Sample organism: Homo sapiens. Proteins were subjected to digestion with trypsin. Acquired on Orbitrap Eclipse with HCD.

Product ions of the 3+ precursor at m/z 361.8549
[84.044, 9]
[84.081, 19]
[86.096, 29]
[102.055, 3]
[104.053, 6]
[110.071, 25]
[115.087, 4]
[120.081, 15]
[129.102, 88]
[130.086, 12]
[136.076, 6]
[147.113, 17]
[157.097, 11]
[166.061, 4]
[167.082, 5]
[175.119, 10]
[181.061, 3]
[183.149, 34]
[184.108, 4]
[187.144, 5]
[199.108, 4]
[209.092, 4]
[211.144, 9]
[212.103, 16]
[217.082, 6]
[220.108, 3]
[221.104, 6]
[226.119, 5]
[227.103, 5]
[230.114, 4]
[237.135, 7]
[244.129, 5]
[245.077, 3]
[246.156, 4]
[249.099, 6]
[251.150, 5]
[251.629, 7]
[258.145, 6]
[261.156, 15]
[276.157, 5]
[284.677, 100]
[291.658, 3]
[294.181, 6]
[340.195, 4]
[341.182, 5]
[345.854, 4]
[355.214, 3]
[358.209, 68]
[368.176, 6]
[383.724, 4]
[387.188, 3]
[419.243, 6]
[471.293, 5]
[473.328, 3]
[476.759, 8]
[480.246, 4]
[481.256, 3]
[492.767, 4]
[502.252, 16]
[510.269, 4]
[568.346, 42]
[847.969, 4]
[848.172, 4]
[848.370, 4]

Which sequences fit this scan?
1. MVHLTPEEK | 0.99

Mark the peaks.
y1-H2O+ 129.102, L/I immonium 86.096, H immonium 110.071, K-NH3 immonium 84.081, y1+ 147.113, y4+ 502.252, y1-NH3+ 130.086, E-H2O immonium 84.044, y8++ 476.759, y4++ 251.629, M immonium 104.053, y2-H2O+ 258.145, b3+ 368.176, y2+ 276.157, E immonium 102.055, b4+ 481.256, y3-H2O+ 387.188, b5++ 291.658

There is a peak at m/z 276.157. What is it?
The signal at m/z 276.157 is annotated y2+: the last 2 residues (EK), charge 1+.